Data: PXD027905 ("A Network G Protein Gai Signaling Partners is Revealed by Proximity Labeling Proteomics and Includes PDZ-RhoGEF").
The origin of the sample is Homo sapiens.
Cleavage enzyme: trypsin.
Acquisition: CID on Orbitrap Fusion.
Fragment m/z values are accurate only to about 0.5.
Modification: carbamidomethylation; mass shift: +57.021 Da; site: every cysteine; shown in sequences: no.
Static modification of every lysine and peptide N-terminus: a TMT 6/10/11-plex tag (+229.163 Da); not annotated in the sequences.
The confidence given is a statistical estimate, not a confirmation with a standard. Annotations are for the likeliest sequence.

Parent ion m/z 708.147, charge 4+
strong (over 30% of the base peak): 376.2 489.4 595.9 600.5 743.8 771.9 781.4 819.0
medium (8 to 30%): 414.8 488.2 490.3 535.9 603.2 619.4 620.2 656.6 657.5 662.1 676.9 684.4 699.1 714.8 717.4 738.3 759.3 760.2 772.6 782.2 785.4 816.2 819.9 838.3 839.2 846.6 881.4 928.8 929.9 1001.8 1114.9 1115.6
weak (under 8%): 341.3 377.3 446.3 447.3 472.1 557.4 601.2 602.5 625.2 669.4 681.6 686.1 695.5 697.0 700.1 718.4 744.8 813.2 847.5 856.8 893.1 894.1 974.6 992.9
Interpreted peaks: 376.2: y1 +K, 489.4: y2 +L, 602.5: y3 +I, 717.4: y4 +D, 846.6: y5 +E, 974.6: y6 +Q, 759.3: y9++ +DKA, 816.2: y10++ +L, 1001.8: y13++ +LEE, 681.6: b4, 341.3: b4++, 414.8: b5++ +M(+15.99), 535.9: b7++ +LE, 600.5: b8++ +E, 714.8: b10++ +LD, 893.1: b11++ +K, 595.9: b11+++, 928.8: b12++ +A, 619.4: b12+++, 1114.9: b15++ +QED, 743.8: b15+++, 781.4: b16+++ +I, 819.0: b17+++ +L, 662.1: b13+++ or y13-H2O+++, 377.3: y1 M+1, 490.3: y2 M+1, 718.4: y4 M+1, 847.5: y5 M+1
Peptide call: HSNLM(+15.99)LEELDKAQEDILK (very strong, 99%)
Cleavages seen: 13 of 17; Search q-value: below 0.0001; From protein: Band 4.1-like protein 2 (EPB41L2, O43491); Protein positions: 626-643; Observed mass: 2828.559 Da; Residues whose order the peaks leave open: H1-L4, L6-E7